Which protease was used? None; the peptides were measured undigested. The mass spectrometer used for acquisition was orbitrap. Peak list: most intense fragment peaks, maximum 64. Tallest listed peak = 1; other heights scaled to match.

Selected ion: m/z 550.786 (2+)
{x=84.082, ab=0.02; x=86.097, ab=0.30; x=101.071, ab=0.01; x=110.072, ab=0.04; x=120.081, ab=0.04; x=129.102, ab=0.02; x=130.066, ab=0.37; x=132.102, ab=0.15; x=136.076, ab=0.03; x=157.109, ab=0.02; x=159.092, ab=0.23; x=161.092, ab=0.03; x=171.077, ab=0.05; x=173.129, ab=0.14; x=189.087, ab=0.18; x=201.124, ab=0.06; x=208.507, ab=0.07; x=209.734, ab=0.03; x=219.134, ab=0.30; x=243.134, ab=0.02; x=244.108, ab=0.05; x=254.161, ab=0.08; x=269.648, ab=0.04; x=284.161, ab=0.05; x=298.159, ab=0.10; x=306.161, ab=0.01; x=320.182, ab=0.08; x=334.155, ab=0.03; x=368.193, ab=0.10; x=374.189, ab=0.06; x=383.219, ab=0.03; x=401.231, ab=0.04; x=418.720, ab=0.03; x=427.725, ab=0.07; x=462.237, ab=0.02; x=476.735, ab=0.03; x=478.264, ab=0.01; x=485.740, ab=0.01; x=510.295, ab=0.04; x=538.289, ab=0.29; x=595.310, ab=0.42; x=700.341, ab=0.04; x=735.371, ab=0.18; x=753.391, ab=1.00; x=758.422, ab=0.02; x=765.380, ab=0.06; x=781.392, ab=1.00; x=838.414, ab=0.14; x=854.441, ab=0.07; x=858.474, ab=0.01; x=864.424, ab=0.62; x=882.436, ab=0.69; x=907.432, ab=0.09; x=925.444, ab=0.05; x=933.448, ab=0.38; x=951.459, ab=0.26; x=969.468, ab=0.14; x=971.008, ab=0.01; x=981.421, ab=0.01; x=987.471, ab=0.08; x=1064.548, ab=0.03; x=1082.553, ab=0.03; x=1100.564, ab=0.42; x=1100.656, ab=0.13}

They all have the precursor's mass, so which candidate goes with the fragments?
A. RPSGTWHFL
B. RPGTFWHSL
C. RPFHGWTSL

Answer: C (RPFHGWTSL). b and y ions that find a matching peak: 3 for A, 5 for B and 13 for C.

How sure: 0.99
Fragment annotation: imm L/I (86.10); imm H (110.07); imm F (120.08); y1 (132.10); imm W (159.09); internal-TS-CO (161.09); internal-TS-H2O (171.08); internal-TS (189.09); y2-H2O (201.12); y2 (219.13); internal-GW (244.11); b2 (254.16); b4²⁺ (269.65); b5²⁺ (298.16); y3 (320.18); b3-H2O (383.22); b3 (401.23); a4 (510.30); b4 (538.29); b5 (595.31); y6 (700.34); a6 (753.39); b6 (781.39); a7 (854.44); b7-H2O (864.42); b7 (882.44); b8-H2O (951.46); b8 (969.47); precursor (1100.56)